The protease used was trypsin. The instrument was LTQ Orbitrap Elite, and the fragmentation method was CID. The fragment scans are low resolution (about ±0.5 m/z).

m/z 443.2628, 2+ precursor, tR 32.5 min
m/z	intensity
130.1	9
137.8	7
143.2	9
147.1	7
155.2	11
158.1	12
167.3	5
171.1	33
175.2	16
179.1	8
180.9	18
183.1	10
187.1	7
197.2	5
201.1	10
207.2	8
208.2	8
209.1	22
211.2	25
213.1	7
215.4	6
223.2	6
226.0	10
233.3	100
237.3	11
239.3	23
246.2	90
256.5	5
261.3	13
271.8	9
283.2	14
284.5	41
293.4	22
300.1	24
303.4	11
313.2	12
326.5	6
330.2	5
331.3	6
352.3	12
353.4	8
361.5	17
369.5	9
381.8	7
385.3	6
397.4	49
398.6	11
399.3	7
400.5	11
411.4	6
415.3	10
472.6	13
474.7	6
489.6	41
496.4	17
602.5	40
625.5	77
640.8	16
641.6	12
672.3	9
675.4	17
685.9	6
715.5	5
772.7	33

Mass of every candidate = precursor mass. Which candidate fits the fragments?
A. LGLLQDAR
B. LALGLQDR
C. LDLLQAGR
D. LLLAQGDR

A = LGLLQDAR. Matching b and y ions: 11 for A, 2 for B, 3 for C and 4 for D.

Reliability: almost certain, 99%
Assignments:
175.2  y1
246.2  y2
361.5  y3
489.6  y4
602.5  y5
715.5  y6
772.7  y7
171.1  b2
284.5  b3
397.4  b4
143.2  a2
256.5  a3
398.6  b4 isotope